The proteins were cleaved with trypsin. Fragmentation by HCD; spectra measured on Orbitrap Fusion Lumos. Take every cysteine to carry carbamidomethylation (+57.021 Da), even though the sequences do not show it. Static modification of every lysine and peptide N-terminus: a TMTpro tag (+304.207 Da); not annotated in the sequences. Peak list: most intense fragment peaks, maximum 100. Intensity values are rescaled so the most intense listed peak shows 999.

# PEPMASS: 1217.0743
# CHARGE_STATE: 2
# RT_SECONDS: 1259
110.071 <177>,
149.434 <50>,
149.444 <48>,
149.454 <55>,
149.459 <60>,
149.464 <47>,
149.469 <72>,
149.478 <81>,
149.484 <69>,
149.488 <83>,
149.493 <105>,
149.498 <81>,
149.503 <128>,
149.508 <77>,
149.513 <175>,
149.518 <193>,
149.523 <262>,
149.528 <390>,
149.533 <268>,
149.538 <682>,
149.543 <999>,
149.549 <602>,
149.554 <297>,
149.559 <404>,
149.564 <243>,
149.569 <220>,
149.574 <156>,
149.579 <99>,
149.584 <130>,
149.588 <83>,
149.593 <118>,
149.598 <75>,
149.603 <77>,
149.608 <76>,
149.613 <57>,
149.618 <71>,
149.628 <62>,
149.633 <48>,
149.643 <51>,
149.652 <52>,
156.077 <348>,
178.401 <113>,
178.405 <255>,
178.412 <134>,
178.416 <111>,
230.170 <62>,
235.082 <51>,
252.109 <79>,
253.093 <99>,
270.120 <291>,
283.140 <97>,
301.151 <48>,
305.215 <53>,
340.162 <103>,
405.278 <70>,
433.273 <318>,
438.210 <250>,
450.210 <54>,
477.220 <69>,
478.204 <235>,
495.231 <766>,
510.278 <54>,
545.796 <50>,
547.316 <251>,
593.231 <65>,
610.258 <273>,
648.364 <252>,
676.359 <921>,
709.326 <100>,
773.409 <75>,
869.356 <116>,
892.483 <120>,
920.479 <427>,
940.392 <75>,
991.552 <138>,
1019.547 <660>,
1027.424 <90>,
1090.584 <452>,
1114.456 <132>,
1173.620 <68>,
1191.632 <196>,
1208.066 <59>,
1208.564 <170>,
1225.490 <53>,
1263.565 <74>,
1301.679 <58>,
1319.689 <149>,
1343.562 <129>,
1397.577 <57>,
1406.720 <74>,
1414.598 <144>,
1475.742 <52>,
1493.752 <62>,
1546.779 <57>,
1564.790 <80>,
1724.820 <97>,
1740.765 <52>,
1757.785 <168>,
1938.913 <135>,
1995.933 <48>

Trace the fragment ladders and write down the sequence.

The 2+ precursor at m/z 1217.0743 corresponds to a neutral mass of 2432.134 Da.

y ladder, starting at 19.018 for water plus a proton, read from the C-terminus:
y1 156.077: +137.059 = H
y2 270.120: +114.043 = N
y4 438.210: +168.090 = perhaps A + P (order unknown)
y5 495.231: +57.021 = G
y6 610.258: +115.027 = D
y7 709.326: +99.068 = V
y8 869.356: +160.030 = C(+57.02)
y9 940.392: +71.036 = A
y10 1027.424: +87.032 = S
y11 1114.456: +87.032 = S
y13 1343.562: +229.106 = perhaps Q + T (order unknown)
y14 1414.598: +71.036 = A
y ion 1757.785: +343.187 = an unassigned stretch
Remaining mass between the last y ion and MH+: 675.36 = an unassigned stretch

b series (read from the N-terminus; start 1.007, a proton):
b1 433.273: +432.266 = Q with the terminal +304.21
b2 547.316: +114.043 = N
b3 676.359: +129.043 = E
b4 773.409: +97.050 = P
b5 920.479: +147.070 = F
b6 1019.547: +99.068 = V
b7 1090.584: +71.037 = A
b8 1191.632: +101.048 = T
b9 1319.689: +128.057 = Q
b10 1406.720: +87.031 = S
b11 1493.752: +87.032 = S
b12 1564.790: +71.038 = A
b13 1724.820: +160.030 = C(+57.02)
b15 1938.913: +214.093 = perhaps D + V (order unknown)
b16 1995.933: +57.020 = G

Putting the steps together: QNEPFVATQSSACVDG<168.090>NH. This is not a full sequence.

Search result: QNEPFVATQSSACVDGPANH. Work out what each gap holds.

The gap of 168.090 is PA, calculated 168.090.
Whole peptide: calculated 2432.135 Da, measured 2432.134.

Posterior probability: 99%
Identified fragments: 156.077: y1 | 270.120: y2 | 438.210: y4 | 495.231: y5 | 610.258: y6 | 709.326: y7 | 869.356: y8 | 940.392: y9 | 1027.424: y10 | 1114.456: y11 | 1343.562: y13 | 1414.598: y14 | 1757.785: y17 | 433.273: b1 | 547.316: b2 | 676.359: b3 | 773.409: b4 | 920.479: b5 | 1019.547: b6 | 1090.584: b7 | 1191.632: b8 | 1319.689: b9 | 1406.720: b10 | 1493.752: b11 | 1564.790: b12 | 1724.820: b13 | 1938.913: b15 | 1995.933: b16 | 252.109: y2-H2O | 253.093: y2-NH3 | 478.204: y5-NH3 | 593.231: y6-NH3 | 1225.490: y12-NH3 | 1397.577: y14-NH3 | 1740.765: y17-NH3 | 1173.620: b8-H2O | 1301.679: b9-H2O | 1475.742: b11-H2O | 1546.779: b12-H2O | 405.278: a1 | 648.364: a3 | 892.483: a5 | 991.552: a6 | 1208.066: prec-H2O 2+ | 1208.564: prec-NH3 2+ | 283.140: internal PAN | 301.151: internal ATQ | 340.162: internal GPAN | 110.071: H immonium | 305.215: whole tag